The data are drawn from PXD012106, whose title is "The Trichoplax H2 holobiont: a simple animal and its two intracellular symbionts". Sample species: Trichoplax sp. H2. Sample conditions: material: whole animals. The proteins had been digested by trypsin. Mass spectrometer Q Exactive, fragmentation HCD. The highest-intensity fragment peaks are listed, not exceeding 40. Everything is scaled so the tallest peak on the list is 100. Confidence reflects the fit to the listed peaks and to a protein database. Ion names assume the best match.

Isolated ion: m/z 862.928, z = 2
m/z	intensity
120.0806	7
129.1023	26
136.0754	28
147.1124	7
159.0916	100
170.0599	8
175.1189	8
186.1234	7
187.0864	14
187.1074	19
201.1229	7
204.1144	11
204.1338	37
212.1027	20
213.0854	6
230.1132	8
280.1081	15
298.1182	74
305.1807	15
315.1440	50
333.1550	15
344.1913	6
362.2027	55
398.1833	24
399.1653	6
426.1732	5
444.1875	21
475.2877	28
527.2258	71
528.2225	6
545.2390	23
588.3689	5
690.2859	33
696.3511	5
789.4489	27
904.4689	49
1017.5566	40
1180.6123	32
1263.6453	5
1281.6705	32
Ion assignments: 147.1124 y1; 204.1338 y2; 305.1807 y3; 362.2027 y4; 475.2877 y5; 588.3689 y6; 789.4489 y8; 904.4689 y9; 1017.5566 y10; 1180.6123 y11; 1281.6705 y12; 444.1875 b3; 545.2390 b4; 129.1023 y1-H2O; 186.1234 y2-H2O; 187.1074 y2-NH3; 344.1913 y4-H2O; 1263.6453 y12-H2O; 696.3511 y13-H2O^2; 298.1182 b2-H2O; 426.1732 b3-H2O; 527.2258 b4-H2O; 690.2859 b5-H2O; 212.1027 int(QT-H2O); 230.1132 int(QT); 315.1440 int(WQ); 136.0754 imm Y; 159.0916 imm W
Candidates, best first:
1. [+42.0106]-SWQTYIDSNLLGTGK (99%)
Elemental formula: C77H117N19O26; Calculated mass: 1723.8417 Da; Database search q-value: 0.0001; Protein match: Profilin (TRIADDRAFT_35180, B3RIX1); Location: 2-16; Order not shown by the fragments: S1-Q3, S8-N9